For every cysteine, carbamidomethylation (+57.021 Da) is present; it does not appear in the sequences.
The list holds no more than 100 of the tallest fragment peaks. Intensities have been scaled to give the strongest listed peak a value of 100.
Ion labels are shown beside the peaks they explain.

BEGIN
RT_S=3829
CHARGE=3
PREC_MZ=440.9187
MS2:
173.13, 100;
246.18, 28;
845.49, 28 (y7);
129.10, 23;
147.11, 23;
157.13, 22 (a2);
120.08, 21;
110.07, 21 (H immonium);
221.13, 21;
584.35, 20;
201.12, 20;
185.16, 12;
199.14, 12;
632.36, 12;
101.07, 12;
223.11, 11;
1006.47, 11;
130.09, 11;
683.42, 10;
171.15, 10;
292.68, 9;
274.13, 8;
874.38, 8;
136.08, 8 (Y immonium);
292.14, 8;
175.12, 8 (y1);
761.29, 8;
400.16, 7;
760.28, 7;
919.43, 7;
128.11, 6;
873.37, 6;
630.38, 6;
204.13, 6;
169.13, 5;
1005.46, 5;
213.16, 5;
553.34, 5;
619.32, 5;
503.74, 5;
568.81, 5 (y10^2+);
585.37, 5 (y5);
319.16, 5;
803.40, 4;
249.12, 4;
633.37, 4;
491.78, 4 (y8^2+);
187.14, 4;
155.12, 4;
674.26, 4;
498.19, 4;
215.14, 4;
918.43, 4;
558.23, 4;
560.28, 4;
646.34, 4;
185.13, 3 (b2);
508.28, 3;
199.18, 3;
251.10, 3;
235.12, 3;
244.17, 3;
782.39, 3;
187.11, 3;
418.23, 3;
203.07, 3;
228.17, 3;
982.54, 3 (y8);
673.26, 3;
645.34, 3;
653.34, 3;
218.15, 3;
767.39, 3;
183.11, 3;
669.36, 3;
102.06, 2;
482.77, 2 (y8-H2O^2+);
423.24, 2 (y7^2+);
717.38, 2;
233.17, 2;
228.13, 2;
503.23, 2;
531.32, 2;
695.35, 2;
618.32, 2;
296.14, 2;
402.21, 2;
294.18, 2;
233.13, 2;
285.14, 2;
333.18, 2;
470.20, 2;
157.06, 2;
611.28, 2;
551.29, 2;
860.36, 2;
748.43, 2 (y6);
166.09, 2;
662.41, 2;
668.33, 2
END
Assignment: AIGPHPYPTLVR (confidence 0.70)
Precursor neutral mass: 1319.734 Da

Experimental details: Digestion: trypsin. Frag. method: HCD.